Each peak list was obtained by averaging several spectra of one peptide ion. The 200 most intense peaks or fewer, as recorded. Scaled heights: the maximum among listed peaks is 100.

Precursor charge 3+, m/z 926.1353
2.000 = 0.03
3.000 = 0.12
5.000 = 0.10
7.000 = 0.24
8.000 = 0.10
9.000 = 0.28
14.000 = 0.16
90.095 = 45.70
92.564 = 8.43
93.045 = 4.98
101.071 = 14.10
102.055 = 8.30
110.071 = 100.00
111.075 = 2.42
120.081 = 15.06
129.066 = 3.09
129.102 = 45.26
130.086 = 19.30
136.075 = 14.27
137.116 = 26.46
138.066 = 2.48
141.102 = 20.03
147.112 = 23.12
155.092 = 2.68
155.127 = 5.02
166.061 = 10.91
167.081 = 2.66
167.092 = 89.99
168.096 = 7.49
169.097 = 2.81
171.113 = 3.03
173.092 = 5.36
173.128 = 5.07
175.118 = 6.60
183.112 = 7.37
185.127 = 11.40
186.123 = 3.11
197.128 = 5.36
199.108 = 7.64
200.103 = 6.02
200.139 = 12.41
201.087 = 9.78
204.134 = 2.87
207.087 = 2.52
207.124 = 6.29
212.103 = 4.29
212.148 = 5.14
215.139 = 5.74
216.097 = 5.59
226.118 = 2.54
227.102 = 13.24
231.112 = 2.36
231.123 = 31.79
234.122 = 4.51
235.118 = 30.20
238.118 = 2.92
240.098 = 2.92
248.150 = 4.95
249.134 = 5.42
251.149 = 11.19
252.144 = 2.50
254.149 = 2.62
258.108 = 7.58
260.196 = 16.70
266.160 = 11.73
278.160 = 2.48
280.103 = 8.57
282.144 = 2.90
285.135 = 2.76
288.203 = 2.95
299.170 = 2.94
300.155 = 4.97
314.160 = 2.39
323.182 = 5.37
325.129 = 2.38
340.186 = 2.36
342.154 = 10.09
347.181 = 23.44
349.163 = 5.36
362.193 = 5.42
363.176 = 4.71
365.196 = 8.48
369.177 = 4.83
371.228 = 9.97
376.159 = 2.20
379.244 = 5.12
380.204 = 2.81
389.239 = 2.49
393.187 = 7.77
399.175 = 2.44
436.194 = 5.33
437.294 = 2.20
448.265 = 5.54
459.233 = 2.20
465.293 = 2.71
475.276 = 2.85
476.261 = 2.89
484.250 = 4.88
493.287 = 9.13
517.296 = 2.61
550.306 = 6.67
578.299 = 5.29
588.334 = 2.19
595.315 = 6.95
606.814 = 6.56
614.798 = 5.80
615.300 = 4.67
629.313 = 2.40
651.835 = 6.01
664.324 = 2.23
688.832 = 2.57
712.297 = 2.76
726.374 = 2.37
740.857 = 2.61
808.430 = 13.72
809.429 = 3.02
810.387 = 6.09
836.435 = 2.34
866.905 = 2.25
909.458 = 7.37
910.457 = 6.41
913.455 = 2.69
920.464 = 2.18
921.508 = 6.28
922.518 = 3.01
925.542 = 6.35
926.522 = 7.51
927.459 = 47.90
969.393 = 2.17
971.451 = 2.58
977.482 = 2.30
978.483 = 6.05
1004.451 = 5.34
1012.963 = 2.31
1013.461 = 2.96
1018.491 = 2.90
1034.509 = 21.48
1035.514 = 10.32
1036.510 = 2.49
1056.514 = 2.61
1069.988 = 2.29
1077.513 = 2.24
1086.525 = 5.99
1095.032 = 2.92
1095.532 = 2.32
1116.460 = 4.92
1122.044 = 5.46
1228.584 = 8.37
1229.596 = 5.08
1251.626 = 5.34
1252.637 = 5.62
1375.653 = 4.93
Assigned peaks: y1 +K at 147.112; y2 +I at 260.196; y3 +E at 389.239; y4 +Q at 517.296; y5 +A at 588.334; y9 at 977.482; y10 +G at 1034.509; y12 +HG at 1228.584; y12^2 at 614.798; y13 +F at 1375.653; b2 +KH at 266.160; b3 +N at 380.204; b4 +L at 493.287; b10^2 at 578.299; b11^2 +F at 651.835; b20^2 at 1095.032; y1-H2O at 129.102; y1-NH3 at 130.086; y3-H2O at 371.228; y6-NH3^2 at 365.196; b2-H2O at 248.150; b2-NH3 at 249.134; b3-H2O at 362.193; b3-NH3 at 363.176; b4-H2O at 475.276; b4-NH3 at 476.261; b20-NH3^2 at 1086.525; b21-NH3^2 at 1122.044; a4 at 465.293; precursor-NH3^3 at 920.464; int. FHG at 342.154; int. PHN at 349.163; int. FHGG at 399.175; int. PHNS at 436.194; Q immonium at 101.071; E immonium at 102.055; H immonium at 110.071; F immonium at 120.081; H immonium iso1 at 111.075; y12^2 iso1 at 615.300; y10 iso1 at 1035.514; y10 iso2 at 1036.510; b20^2 iso1 at 1095.532; y12 iso1 at 1229.596
Candidates, best first:
1) KHNLPHNSLNFVFHGGSGST[Carbamidomethyl]AQEIK, probability 0.90
Chemical formula: C122H186N38O37 | Calculated mass: 2775.3841 Da | Matched intensity: 36% | Protein match: Fructose-bisphosphate aldolase class 2 (fbaA, P0AB71) | Position in protein: 252-276 | Order not fixed by the main ion series: K1-H2, P5-N10, H14-G15, S17-T20

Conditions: Source species: Escherichia coli. Fragment ions were generated by HCD.